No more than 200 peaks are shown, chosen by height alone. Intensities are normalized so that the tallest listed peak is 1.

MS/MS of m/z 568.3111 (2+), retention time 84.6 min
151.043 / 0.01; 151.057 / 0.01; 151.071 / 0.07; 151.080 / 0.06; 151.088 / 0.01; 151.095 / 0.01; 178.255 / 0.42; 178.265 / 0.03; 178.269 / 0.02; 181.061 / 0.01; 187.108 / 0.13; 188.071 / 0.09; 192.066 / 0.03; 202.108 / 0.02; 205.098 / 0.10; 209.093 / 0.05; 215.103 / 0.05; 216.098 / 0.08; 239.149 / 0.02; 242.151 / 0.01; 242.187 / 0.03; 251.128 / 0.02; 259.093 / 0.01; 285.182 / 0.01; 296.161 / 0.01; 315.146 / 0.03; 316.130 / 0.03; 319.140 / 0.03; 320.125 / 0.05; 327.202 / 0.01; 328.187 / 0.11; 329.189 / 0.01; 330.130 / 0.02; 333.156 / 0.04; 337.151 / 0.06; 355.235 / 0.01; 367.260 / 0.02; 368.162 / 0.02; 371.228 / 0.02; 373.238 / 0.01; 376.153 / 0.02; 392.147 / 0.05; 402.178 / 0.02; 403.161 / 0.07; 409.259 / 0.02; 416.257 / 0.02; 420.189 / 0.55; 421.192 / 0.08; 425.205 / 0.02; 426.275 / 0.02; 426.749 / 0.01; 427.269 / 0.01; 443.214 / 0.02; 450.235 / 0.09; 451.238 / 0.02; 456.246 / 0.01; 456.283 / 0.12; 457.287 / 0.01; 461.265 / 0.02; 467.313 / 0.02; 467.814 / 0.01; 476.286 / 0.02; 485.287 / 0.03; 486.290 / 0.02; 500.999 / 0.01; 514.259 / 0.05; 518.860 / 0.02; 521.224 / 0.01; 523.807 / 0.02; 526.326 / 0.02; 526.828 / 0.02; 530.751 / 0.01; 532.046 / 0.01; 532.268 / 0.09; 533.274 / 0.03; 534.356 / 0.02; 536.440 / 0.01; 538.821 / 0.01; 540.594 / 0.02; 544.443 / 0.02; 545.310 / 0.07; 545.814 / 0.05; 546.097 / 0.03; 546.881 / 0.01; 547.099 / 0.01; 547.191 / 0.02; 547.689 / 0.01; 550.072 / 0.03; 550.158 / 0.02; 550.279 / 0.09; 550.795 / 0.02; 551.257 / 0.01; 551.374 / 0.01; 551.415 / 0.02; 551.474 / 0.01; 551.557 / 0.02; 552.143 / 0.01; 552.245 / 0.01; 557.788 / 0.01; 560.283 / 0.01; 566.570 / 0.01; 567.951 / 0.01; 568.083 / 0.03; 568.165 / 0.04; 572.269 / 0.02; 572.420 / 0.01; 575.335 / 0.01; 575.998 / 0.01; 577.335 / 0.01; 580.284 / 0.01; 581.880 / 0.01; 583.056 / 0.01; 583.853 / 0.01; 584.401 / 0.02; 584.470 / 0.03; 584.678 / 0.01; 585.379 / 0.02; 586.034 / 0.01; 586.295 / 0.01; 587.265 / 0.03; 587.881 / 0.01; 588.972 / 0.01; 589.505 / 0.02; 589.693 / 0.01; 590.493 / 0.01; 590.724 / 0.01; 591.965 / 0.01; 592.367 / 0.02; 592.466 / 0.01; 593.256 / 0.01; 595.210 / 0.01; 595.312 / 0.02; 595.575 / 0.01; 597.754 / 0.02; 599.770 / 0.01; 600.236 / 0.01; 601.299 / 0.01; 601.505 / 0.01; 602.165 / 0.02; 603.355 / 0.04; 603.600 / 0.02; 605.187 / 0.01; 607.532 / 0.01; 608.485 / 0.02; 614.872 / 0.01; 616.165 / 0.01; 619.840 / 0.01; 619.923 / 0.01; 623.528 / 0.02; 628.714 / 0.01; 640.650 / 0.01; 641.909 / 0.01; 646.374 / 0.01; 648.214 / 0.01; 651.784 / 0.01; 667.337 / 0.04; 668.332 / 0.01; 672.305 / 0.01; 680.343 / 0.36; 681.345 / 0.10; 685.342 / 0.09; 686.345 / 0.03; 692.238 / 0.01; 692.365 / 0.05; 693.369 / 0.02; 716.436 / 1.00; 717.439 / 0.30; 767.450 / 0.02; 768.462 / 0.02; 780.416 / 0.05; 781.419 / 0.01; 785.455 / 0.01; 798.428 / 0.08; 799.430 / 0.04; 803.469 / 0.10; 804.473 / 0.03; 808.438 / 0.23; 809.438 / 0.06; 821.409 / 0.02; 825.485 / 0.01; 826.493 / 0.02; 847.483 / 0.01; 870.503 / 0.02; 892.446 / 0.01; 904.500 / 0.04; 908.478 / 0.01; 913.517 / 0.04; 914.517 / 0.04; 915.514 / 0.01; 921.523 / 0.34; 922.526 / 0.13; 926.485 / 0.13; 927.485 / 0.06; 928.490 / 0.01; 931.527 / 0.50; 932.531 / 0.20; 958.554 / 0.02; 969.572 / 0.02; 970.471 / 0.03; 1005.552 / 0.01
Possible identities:
* DVLKFISQW | secure, 99%
Mods: none
Calculated mass: 1134.6073 Da
Share of listed intensity explained: 56%
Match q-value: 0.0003
Source protein: Intraflagellar transport protein 172 homolog (IFT172, Q9UG01)
Taxon: Homo sapiens
Observed mass: 1134.608 Da
Matched peaks: 187.11: a2, 205.10: y1, 215.10: b2, 216.10: internal-SQ, 242.19: internal-LK, 315.15: y2-H2O, 316.13: y2-NH3, 328.19: b3, 329.19: b3 iso1, 333.16: y2, 402.18: y3-H2O, 403.16: y3-NH3, 420.19: y3, 421.19: y3 iso1, 456.28: b4, 457.29: b4 iso1, 461.27: y7 2+, 476.29: internal-KFIS, 603.36: b5, 680.34: y5, 681.35: y5 iso1, 716.44: b6, 717.44: b6 iso1, 785.46: b7-H2O, 803.47: b7, 804.47: b7 iso1, 808.44: y6, 809.44: y6 iso1, 904.50: y7-NH3, 913.52: b8-H2O, 921.52: y7, 922.53: y7 iso1, 931.53: b8, 932.53: b8 iso1

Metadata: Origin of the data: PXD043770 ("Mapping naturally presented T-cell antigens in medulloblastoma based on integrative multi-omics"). The sample derives from Homo sapiens. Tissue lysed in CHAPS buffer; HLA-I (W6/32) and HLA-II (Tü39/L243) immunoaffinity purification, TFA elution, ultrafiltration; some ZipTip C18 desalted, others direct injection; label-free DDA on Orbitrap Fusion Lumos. Sample conditions: material: brain tumor tissue; clinical group: medulloblastoma; extract: HLA class I immunoprecipitation (W6/32). The peptides were not produced by a protease digestion step. Fragment spectra were generated by CID and measured on Orbitrap Fusion Lumos.